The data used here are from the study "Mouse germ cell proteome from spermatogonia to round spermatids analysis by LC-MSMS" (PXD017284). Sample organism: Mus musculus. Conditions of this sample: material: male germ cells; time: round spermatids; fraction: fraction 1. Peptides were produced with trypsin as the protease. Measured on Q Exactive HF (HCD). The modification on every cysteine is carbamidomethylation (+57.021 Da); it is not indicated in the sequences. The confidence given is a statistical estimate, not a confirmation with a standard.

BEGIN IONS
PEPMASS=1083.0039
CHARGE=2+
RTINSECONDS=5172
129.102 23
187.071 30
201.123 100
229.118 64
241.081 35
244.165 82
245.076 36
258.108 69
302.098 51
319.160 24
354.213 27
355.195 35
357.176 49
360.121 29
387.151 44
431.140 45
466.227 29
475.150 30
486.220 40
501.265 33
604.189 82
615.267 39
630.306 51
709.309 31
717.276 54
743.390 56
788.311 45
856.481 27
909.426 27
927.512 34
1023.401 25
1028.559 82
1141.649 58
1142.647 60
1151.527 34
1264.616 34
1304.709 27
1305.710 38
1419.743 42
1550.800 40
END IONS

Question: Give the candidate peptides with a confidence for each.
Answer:
1. [+42.0106]-MGEDELALLNQSINEFGDK	99%

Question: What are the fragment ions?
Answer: 129.102 is y1-H2O | 302.098 is int GED | 319.160 is y3 | 357.176 is int INE | 360.121 is b3 | 431.140 is int GEDE | 466.227 is y4 | 475.150 is b4 | 604.189 is b5 | 709.309 is y6 | 717.276 is b6 | 788.311 is b7 | 909.426 is y8 | 1151.527 is y10 | 1264.616 is y11

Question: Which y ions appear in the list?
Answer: y3, y4, y6, y8, y10 and y11.

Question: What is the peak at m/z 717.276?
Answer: What appears at m/z 717.276 is b6, namely the first 6 residues (MGEDEL), charge 1+.